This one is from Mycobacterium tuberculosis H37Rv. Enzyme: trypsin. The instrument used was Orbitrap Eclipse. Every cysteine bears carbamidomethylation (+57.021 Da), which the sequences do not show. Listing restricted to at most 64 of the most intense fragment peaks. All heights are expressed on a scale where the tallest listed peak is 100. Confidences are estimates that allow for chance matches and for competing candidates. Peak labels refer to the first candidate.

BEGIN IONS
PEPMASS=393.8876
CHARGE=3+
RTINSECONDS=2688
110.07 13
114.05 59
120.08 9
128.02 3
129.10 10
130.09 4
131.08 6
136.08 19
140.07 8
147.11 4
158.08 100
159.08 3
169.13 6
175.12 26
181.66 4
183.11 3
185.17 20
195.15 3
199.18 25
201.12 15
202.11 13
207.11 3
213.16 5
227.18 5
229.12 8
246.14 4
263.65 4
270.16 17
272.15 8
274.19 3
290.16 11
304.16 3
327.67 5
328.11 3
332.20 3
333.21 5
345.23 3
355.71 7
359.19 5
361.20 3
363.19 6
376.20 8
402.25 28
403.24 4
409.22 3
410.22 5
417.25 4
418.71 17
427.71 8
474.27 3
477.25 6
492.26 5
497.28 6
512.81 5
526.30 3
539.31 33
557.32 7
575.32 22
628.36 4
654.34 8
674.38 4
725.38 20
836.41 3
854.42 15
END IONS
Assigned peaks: 175.12 y1 +R, 274.19 y2 +V, 345.23 y3 +A, 402.25 y4 +G, 539.31 y5 +H, 270.16 y5^2+, 654.34 y6 +D, 327.67 y6^2+, 725.38 y7 +A, 363.19 y7^2+, 854.42 y8 +E, 427.71 y8^2+, 477.25 y9^2+ +V, 227.18 b2 +LL, 836.41 y8-H2O, 418.71 y8-H2O^2+, 409.22 b8-H2O^2+, 199.18 a2, 110.07 immonium H
Rank 1: LLVEADHGAVR [confident, 99%]
Mods: none | Matched intensity: 36% | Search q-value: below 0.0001 | Observed mass: 1178.641 Da | Order not shown by the fragments: none